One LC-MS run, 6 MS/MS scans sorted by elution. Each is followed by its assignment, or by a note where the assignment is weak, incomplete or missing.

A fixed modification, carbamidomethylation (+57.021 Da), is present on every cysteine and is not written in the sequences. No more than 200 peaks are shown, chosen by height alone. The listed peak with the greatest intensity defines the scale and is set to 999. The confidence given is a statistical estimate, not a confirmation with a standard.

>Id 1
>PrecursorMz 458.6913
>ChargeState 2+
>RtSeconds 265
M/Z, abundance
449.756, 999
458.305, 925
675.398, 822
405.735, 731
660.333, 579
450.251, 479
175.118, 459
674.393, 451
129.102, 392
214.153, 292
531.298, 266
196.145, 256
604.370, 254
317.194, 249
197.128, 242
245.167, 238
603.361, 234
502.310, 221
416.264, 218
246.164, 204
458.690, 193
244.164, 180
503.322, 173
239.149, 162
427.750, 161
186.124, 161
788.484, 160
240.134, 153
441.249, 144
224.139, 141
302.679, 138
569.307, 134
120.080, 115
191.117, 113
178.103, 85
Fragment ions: -
Interpretation: unknown

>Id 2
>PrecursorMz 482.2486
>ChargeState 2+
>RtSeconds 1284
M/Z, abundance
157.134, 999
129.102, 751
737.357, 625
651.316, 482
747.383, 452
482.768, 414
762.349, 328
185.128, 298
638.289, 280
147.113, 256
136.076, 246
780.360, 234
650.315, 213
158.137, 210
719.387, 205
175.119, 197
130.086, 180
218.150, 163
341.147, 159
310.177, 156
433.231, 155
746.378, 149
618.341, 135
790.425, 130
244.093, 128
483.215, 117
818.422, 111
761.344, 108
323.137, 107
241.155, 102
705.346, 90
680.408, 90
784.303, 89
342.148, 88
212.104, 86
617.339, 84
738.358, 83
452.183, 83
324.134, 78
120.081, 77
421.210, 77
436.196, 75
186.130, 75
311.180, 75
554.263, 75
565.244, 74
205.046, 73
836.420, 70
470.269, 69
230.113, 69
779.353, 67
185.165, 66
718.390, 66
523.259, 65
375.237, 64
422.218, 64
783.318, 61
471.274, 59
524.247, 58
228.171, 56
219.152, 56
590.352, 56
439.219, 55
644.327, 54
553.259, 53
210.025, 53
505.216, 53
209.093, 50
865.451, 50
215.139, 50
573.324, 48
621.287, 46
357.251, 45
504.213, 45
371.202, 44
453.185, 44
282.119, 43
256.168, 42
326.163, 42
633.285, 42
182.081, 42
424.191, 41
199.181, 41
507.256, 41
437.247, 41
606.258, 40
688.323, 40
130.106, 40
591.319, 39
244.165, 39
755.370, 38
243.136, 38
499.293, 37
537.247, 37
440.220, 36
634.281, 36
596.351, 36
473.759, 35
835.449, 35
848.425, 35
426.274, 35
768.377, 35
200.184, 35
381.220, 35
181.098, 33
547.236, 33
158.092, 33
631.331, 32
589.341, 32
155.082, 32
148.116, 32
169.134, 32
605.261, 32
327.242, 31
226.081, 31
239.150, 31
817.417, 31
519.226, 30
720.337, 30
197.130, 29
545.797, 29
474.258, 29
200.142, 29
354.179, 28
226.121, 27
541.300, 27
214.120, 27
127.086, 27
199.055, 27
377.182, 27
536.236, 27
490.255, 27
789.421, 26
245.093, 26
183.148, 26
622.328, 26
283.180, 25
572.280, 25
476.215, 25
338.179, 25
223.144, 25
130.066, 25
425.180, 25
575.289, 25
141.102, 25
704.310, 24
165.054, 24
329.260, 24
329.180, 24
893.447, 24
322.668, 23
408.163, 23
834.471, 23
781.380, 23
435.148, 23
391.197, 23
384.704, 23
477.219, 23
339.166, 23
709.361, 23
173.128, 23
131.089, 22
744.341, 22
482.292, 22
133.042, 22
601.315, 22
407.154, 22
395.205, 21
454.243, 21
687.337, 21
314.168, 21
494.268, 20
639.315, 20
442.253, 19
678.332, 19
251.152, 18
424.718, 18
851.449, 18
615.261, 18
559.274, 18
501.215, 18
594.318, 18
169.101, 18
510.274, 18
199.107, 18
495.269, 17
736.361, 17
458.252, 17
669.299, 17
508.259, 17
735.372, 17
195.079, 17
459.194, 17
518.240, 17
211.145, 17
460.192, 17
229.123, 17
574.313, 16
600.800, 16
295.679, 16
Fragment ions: -
Interpretation: unknown

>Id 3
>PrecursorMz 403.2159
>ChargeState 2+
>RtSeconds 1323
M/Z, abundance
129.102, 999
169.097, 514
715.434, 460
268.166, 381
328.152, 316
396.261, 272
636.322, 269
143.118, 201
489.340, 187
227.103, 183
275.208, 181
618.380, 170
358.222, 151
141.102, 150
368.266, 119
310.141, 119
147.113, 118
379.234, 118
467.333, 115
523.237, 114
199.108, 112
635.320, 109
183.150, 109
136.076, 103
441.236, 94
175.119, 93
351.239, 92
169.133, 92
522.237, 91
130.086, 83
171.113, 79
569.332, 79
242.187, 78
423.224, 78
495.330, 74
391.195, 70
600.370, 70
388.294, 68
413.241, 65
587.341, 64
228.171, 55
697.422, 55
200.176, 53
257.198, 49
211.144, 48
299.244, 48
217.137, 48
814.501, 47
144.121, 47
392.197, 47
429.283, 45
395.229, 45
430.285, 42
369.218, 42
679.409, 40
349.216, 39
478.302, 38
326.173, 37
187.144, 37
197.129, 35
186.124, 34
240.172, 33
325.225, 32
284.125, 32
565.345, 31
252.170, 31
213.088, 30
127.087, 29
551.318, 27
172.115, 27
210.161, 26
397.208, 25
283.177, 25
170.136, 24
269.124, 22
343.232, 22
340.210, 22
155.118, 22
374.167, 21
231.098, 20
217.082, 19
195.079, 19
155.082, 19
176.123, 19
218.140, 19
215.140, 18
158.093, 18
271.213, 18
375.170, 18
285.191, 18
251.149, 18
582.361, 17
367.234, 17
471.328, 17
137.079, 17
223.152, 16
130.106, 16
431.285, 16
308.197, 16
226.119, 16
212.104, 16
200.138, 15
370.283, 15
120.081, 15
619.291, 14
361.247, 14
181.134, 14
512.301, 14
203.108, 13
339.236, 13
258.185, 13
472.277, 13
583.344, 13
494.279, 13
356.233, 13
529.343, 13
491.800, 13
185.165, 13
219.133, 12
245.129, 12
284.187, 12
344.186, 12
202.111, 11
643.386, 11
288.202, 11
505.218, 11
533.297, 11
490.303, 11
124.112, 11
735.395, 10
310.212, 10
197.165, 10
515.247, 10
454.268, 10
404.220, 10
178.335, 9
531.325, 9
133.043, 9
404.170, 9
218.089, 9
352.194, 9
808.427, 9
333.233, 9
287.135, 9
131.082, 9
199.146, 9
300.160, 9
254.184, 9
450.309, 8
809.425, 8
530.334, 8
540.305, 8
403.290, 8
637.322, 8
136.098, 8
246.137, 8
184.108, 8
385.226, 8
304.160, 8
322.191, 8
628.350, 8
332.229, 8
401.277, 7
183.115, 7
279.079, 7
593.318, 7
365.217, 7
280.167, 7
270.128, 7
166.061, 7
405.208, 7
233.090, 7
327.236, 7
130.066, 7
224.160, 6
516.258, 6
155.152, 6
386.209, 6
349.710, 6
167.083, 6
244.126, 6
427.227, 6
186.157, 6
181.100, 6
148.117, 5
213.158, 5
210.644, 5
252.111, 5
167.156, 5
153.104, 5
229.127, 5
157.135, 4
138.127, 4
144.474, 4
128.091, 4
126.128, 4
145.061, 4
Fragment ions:
- a2, 143.12
- a2 M+1, 144.12
- b2-H2O, 153.10
- y1-NH3, 158.09
- b2, 171.11
- b2 M+1, 172.12
- y1, 175.12
- y1 M+1, 176.12
- y2-NH3, 287.14
- y2, 304.16
- y3-NH3, 374.17
- y3, 391.20
- y4, 522.24
- y5, 635.32
Interpretation: AVLMSER, less likely, 35%; or another sequence or form, more likely than not, 65%
Probable second peptide in the scan: KVPAVPETLKK [z=3] - y1 147.11, b2 228.17, y2 275.21, b3 325.23, y3 388.29, b4 396.26, y4 489.34, b5 495.33, y5 618.38, y6 715.43, y7 814.50

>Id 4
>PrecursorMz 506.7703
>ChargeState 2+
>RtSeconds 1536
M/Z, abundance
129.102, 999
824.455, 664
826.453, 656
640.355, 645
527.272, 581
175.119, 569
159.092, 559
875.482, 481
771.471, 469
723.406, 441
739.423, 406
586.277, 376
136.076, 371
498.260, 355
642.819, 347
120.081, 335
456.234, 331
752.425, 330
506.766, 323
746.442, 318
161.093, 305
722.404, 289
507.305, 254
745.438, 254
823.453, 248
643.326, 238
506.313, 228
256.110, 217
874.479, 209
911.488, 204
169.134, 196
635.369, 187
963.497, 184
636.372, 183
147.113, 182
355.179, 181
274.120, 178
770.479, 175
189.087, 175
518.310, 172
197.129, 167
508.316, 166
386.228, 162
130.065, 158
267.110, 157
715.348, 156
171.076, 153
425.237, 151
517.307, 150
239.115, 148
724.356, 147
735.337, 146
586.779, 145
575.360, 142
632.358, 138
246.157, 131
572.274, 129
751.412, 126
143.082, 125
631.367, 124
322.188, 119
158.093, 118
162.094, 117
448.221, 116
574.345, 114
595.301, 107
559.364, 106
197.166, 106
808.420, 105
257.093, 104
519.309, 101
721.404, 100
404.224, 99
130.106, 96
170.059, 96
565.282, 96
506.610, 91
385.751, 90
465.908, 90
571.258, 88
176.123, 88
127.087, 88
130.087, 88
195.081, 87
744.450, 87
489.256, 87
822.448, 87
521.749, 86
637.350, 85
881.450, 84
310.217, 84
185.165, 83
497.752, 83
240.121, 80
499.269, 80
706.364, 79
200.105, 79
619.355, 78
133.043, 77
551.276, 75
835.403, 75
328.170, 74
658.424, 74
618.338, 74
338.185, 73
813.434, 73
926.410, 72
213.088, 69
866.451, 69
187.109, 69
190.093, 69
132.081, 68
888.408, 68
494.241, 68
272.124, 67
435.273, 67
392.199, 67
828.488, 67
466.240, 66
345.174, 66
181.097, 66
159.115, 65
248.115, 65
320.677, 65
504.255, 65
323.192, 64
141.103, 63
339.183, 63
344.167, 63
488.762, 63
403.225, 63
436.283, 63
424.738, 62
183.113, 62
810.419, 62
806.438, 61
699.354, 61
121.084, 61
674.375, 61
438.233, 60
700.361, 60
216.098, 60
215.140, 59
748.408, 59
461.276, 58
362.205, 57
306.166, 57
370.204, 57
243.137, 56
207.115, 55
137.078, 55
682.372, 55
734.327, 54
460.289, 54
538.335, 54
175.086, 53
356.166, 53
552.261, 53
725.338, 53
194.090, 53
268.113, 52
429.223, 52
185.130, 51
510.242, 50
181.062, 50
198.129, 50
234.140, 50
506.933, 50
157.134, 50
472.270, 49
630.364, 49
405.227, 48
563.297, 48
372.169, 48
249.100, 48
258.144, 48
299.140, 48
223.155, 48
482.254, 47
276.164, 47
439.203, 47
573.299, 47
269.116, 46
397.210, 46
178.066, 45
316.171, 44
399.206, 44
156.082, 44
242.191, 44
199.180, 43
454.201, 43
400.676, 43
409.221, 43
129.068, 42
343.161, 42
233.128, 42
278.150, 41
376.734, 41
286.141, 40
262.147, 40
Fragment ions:
- y1-NH3, 158.09
- immonium W, 159.09
- y1, 175.12
- y1 M+1, 176.12
- b2-H2O, 256.11
- b2, 274.12
- y6++, 320.68
- b3-H2O, 355.18
- y4-NH3, 439.20
- y4, 456.23
- prec-NH3++, 498.26
- y5-NH3, 510.24
- y5, 527.27
- y6, 640.36
- y7-NH3, 722.40
- y7, 739.42
- y8, 826.45
Interpretation: WSVLAGHSR, highly likely, 95%
Probable second peptide in the scan: TSTSQAIFR [z=2] - b2 189.09, y2 322.19, y3 435.27, y4 506.31, y6 721.40, y7 822.45

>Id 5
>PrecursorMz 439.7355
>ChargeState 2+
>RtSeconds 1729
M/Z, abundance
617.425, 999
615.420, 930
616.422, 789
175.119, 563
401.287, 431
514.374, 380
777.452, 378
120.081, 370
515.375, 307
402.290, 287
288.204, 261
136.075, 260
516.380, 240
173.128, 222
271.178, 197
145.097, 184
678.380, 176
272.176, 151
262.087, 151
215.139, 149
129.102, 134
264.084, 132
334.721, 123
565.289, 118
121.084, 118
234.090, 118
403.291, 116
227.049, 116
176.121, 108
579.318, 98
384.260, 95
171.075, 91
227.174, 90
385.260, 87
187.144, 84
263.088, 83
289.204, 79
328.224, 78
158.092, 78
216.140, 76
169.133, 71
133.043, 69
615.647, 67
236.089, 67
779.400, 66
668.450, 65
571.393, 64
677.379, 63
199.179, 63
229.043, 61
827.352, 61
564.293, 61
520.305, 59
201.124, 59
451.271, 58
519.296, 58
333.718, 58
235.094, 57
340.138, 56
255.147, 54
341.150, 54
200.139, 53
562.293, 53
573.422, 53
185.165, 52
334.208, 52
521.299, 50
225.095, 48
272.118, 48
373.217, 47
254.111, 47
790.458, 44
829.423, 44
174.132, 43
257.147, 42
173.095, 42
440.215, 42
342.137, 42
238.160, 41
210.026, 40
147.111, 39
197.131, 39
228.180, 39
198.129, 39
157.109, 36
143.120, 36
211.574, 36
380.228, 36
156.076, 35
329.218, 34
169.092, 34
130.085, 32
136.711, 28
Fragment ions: -
Interpretation: unidentified

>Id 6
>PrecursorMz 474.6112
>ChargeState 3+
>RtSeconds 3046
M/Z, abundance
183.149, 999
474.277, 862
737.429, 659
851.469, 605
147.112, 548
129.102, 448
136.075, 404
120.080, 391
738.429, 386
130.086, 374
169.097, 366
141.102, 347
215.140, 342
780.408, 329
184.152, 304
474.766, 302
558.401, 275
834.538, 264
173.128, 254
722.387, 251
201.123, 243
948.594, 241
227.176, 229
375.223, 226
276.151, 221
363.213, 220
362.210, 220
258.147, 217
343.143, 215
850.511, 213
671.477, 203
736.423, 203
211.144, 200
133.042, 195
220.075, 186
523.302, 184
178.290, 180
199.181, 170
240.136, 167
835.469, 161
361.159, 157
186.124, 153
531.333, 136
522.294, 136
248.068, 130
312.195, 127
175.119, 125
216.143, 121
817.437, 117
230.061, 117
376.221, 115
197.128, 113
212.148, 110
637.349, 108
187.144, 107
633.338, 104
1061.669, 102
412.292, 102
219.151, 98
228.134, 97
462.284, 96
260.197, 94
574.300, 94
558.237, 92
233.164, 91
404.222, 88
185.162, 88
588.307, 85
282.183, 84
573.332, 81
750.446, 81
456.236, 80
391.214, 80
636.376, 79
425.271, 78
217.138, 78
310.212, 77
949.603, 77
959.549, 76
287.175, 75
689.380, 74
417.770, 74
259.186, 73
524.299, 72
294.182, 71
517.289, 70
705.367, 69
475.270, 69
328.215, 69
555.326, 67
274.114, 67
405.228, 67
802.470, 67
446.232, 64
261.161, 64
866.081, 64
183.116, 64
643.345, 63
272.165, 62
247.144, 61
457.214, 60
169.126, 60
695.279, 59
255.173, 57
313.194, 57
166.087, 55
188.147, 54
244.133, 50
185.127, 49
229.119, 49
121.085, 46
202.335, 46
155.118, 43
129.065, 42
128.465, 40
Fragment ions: -
Interpretation: no reliable match

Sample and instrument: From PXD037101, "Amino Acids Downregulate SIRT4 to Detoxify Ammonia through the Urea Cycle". The sample originates from Mus musculus. Recorded for this sample: material: liver; extract: carbamyl-lysine peptide immunoenrichment. Enzyme used for proteolysis: trypsin. Setup: Orbitrap Fusion Lumos, HCD.